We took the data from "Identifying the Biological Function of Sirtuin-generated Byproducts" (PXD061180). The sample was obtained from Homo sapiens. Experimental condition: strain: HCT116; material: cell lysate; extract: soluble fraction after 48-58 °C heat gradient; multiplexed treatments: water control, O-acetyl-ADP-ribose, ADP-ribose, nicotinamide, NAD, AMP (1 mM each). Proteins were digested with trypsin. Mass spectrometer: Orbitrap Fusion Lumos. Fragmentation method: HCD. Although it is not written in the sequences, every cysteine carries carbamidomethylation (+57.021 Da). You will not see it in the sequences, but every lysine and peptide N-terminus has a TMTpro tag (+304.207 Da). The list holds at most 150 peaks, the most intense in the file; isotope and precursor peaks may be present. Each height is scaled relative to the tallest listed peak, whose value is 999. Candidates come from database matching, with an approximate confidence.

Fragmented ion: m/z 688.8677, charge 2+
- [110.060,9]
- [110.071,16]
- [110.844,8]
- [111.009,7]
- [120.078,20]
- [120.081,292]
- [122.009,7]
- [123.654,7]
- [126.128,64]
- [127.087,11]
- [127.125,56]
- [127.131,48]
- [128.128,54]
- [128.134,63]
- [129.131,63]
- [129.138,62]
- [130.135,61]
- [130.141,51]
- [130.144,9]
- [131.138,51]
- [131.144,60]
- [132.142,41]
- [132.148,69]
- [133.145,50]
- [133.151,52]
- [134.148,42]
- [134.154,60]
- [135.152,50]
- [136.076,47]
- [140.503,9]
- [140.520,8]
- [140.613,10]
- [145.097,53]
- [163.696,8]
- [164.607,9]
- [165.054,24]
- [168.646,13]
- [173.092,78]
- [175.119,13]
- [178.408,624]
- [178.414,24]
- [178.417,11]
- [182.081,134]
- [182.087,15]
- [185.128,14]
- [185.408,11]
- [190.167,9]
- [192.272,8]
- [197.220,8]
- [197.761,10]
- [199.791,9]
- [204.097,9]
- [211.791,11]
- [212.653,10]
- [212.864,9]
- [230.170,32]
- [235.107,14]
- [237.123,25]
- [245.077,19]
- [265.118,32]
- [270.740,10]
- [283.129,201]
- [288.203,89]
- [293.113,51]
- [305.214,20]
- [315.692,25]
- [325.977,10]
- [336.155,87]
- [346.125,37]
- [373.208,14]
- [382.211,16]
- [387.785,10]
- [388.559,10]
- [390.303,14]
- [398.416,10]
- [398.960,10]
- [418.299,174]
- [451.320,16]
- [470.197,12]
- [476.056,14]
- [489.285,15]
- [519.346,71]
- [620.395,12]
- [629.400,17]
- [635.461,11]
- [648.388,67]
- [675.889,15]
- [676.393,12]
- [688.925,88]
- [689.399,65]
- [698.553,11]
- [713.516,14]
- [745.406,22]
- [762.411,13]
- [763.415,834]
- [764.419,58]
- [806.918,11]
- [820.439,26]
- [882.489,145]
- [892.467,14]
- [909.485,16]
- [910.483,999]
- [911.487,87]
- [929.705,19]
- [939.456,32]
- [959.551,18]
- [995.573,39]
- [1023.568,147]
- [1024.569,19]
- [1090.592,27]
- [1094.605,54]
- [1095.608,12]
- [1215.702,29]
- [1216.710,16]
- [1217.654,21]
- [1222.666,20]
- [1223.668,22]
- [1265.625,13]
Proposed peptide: ITEDFIATY
Probability correct: 0.99
Lower-ranked matches: -
Molecular formula: C58[13C]7H98N10[15N]2O20
Monoisotopic mass: 1375.7196 Da
Mass error: +0.9 ppm
Share of listed intensity explained: 72%
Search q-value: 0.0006
Precursor neutral mass: 1375.721 Da
Explained peaks:
y1	182.081
y2	283.129
b1	418.299
b2	519.346
b3	648.388
b4	763.415
b5	910.483
b6	1023.568
b7	1094.605
y2-H2O	265.118
y3-H2O	336.155
b4-H2O	745.406
b5-H2O	892.467
a1	390.303
a3	620.395
a5	882.489
a6	995.573
int(AT-CO)	145.097
int(AT)	173.092
int(IA)	185.128
int(ED)	245.077
int(TED)	346.125
immonium F	120.081
immonium Y	136.076
intact tag	305.214
tag reporter	126.128
tag reporter	127.125
tag reporter	127.131
tag reporter	128.128
tag reporter	128.134
tag reporter	129.131
tag reporter	129.138
tag reporter	130.135
tag reporter	130.141
tag reporter	130.144
tag reporter	131.138
tag reporter	131.144
tag reporter	132.142
tag reporter	132.148
tag reporter	133.145
tag reporter	133.151
tag reporter	134.148
tag reporter	134.154
tag reporter	135.152
b4 isotope	764.419
b5 isotope	911.487
b6 isotope	1024.569
b7 isotope	1095.608